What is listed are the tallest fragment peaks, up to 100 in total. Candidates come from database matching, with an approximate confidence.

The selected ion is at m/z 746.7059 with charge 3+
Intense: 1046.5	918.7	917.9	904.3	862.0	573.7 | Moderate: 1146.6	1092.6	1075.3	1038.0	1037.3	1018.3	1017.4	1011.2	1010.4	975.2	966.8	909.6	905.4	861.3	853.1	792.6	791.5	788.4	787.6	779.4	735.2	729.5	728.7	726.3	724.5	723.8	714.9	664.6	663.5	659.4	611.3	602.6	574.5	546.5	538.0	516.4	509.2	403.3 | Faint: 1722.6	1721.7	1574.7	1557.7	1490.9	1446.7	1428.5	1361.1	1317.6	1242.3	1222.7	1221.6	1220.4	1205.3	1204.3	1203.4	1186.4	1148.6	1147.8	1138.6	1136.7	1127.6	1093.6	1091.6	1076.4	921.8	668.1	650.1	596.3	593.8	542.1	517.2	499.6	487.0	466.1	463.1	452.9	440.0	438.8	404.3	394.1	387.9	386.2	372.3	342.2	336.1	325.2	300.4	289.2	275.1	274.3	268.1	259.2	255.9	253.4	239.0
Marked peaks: none made
Leading candidate: no peptide assigned

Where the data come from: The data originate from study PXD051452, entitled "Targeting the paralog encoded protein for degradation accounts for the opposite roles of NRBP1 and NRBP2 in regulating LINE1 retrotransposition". The sample was taken from Homo sapiens. Conditions of this sample: strain: MCF-7; material: cells; extract: immunoprecipitate, in-gel trypsin digest. Digested with trypsin. The fragment scans are low resolution (about ±0.5 m/z).